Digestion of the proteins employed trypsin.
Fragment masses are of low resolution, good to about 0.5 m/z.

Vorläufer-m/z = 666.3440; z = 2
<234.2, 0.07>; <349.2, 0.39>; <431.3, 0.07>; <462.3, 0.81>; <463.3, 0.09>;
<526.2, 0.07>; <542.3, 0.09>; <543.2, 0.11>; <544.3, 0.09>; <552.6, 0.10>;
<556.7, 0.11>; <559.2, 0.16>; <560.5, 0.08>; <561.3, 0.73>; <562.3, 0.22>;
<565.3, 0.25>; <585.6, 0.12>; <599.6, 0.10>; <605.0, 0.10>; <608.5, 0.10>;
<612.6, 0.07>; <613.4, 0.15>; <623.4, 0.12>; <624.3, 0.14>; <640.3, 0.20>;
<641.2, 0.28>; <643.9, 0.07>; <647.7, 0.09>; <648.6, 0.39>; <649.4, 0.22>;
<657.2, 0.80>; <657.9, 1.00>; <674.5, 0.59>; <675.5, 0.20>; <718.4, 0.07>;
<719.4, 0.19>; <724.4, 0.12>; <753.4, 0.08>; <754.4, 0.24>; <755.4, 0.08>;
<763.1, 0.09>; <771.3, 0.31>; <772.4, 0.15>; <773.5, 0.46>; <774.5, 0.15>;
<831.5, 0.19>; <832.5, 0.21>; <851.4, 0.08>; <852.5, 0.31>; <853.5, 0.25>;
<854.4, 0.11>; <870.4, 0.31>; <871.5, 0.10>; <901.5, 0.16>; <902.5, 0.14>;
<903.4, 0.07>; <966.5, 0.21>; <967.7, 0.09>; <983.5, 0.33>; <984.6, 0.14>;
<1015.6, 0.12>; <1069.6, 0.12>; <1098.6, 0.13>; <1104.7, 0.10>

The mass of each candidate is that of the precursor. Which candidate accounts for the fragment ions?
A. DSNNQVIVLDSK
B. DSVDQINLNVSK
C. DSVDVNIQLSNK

DSNNQVIVLDSK, labeled A.

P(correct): 0.99
Ion assignments:
ion	m/z
y2+	234.2
y3+	349.2
y4+	462.3
y5+	561.3
y6+	674.5
y7+	773.5
y8+	901.5
y9+	1015.6
y10++	565.3
b4+	431.3
b5+	559.2
b7+	771.3
b8+	870.4
b9+	983.5
b10+	1098.6
b5-NH3+	542.3
b6-H2O+	640.3
b6-NH3+	641.2
b7-H2O+	753.4
b7-NH3+	754.4
b8-H2O+	852.5
b9-NH3+	966.5
p-H2O++	657.2
y4+ isotope	463.3
y5+ isotope	562.3
y6+ isotope	675.5
b7+ isotope	772.4
y7+ isotope	774.5
b8+ isotope	871.5
b9+ isotope	984.6